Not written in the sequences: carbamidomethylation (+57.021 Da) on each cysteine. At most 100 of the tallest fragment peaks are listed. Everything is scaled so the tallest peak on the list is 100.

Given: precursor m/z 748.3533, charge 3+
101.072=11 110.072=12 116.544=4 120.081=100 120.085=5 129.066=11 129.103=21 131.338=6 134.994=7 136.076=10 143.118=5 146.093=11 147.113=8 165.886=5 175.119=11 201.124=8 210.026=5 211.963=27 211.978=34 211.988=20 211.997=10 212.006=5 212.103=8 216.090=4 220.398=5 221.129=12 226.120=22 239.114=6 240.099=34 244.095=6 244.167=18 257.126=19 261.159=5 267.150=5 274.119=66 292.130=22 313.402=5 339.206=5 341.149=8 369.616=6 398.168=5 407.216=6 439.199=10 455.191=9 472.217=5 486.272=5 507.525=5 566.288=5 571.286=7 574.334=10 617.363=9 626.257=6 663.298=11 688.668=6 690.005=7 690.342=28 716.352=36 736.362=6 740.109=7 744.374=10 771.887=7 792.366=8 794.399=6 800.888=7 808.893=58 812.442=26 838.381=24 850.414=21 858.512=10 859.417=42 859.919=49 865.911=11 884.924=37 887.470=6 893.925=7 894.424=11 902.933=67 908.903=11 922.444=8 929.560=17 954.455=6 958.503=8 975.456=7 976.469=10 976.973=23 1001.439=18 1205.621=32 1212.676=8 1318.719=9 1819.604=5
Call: [Carbamyl]-TFFSTGQGNTEAFHTGTLQR
How sure: very likely
Other contenders: none in contention
Mass error: -1.0 ppm
Intensity explained: 45%
Backbone bonds with an ion: 8 of 19
Observed mass: 2242.038 Da
Residues the ladder does not order: T1-F2, G6-Q7, G8-F13, H14-T15, G16-Q19
Explained peaks:
175.119: y1
574.334: y5
812.442: y7
716.352: y13^2
808.893: y15^2
859.417: y16^2
902.933: y17^2
976.469: y18^2
292.130: b2
439.199: b3
571.286: y10-H2O^2
850.414: y16-H2O^2
893.925: y17-H2O^2
894.424: y17-NH3^2
274.119: b2-H2O
101.072: imm Q
110.072: imm H
120.081: imm F
859.919: y16^2 M+1
976.973: y18^2 M+1

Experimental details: This sample is of Homo sapiens origin. Sample conditions: strain: U2OS; material: cells; method: Q Exactive HF; fraction: F5. Digestion was done with trypsin. Fragmentation was carried out by HCD.